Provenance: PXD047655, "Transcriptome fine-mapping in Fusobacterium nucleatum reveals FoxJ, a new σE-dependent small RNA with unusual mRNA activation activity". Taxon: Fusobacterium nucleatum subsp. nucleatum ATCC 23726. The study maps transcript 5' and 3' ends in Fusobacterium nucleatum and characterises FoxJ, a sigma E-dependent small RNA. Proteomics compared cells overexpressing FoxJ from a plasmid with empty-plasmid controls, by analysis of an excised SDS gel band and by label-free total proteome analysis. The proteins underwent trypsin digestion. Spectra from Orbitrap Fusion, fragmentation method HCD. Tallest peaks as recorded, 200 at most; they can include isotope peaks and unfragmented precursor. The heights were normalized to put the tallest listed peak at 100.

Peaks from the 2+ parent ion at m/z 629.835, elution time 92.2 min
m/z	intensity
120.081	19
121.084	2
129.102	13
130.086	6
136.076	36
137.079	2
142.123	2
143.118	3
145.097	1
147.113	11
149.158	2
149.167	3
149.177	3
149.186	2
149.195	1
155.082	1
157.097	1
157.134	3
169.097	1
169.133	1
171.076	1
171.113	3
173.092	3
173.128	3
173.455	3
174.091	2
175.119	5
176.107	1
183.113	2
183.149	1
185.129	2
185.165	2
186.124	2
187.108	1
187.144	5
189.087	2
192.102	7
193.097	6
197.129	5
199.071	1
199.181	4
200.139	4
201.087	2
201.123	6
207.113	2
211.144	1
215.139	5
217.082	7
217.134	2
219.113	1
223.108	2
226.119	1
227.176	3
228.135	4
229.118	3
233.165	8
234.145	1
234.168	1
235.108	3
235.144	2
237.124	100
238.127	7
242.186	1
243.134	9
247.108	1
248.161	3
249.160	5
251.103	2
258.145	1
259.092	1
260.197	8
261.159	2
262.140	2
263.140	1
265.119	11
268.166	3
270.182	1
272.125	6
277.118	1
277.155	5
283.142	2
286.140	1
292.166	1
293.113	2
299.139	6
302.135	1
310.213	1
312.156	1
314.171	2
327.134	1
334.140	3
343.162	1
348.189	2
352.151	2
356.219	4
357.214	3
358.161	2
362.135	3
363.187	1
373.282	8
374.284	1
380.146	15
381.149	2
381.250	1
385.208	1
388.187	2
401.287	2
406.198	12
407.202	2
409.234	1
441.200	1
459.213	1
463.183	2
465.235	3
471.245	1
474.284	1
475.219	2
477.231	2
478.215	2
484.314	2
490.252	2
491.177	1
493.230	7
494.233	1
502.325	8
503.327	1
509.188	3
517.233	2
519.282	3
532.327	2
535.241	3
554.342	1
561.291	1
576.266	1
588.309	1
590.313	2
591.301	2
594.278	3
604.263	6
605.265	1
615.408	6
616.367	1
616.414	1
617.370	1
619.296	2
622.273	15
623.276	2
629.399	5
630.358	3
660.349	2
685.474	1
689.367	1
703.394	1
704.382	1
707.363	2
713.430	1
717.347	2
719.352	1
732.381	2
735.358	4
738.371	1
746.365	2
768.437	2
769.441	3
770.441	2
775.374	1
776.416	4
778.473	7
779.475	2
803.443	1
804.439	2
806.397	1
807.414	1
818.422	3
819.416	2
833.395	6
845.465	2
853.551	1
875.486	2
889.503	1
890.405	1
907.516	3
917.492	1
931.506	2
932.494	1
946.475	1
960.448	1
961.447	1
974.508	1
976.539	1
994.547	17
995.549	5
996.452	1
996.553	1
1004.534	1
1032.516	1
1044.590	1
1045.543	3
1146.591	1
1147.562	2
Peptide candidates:
- TYSEYIEILK (99%)
Elemental formula: C59H91N11O19; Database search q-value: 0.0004; Species: Fusobacterium nucleatum
Ion assignments: [(237.124, "a2"), (136.076, "immonium Y"), (994.547, "y8"), (380.146, "int(YSE)"), (129.102, "y1-H2O"), (406.198, "int(EYI)"), (147.113, "y1"), (265.119, "b2"), (260.197, "y2"), (502.325, "y4"), (373.282, "y3"), (238.127, "a2 13C"), (493.230, "int(SEYI)"), (778.473, "y6"), (615.408, "y5"), (130.086, "y1-NH3"), (995.549, "y8 13C"), (356.219, "int(IEI)"), (519.282, "int(YIEI)"), (362.135, "int(YSE-H2O)"), (907.516, "y7"), (535.241, "int(EYIE)"), (334.140, "b3-H2O"), (137.079, "immonium Y 13C"), (381.149, "int(YSE) 13C"), (407.202, "int(EYI) 13C"), (484.314, "y4-H2O"), (388.187, "int(EYI-H2O)"), (779.475, "y6 13C"), (463.183, "b4-H2O"), (352.151, "b3"), (494.233, "int(SEYI) 13C"), (503.327, "y4 13C"), (247.108, "b2-H2O"), (242.186, "y2-H2O"), (996.553, "y8 13C2"), (889.503, "y7-H2O"), (616.414, "y5 13C"), (374.284, "y3 13C"), (976.539, "y8-H2O")]
Likely interfering peptide: ISNISYFNFR (2+, m/z 630.82): y1 175.119, b2 201.123, y5 746.365, y6 833.395, y7 946.475, y9 1147.562